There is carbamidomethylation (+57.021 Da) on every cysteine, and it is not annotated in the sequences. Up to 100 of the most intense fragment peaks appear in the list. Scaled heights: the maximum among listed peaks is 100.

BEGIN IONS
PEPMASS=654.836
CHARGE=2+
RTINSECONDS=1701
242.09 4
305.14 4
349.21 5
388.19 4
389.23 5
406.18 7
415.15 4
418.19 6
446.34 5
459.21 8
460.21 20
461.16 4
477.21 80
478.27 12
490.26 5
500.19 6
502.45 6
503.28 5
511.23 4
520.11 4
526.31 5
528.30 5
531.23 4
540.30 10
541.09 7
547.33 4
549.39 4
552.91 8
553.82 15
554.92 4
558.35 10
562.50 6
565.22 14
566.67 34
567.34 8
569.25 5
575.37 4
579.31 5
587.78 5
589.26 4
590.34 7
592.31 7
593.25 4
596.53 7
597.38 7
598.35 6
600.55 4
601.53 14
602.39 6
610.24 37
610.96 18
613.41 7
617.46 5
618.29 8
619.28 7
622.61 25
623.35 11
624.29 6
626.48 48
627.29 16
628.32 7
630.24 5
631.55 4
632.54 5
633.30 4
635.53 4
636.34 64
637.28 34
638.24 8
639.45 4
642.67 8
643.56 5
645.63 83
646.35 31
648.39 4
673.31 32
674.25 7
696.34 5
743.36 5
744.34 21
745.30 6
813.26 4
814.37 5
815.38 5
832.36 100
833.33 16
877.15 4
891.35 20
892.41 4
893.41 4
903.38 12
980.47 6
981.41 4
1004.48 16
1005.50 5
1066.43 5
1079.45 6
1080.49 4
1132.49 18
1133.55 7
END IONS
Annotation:
* 305.14 = y3
* 418.19 = y4
* 565.22 = y5
* 636.34 = y6
* 832.36 = y8
* 903.38 = y9
* 1066.43 = y10
* 406.18 = b3
* 477.21 = b4
* 673.31 = b6
* 744.34 = b7
* 891.35 = b8
* 1004.48 = b9
* 1132.49 = b10
* 566.67 = b10++
* 610.24 = b11++
* 618.29 = y6-H2O
* 814.37 = y8-H2O
* 388.19 = b3-H2O
* 389.23 = b3-NH3
* 459.21 = b4-H2O
* 460.21 = b4-NH3
* 645.63 = p-H2O++
* 461.16 = b4-NH3 isotope
* 478.27 = b4 isotope
* 637.28 = y6 isotope
* 674.25 = b6 isotope
* 745.30 = b7 isotope
* 833.33 = y8 isotope
* 892.41 = b8 isotope
* 1005.50 = b9 isotope
* 1133.55 = b10 isotope
Leading candidate: KNYAPVAM(ox)LQSA
Match confidence: 99%
PTMs: oxidation on M8
Observed mass: 1307.657 Da
Cleavage: one end was not made by the enzyme

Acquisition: The sample: run type: standard; material: synthetic tryptic peptide pool. Data were collected with CID fragmentation on Orbitrap Fusion ETD. Expect fragment mass errors of up to 0.5 m/z. The peptides are synthetic standards.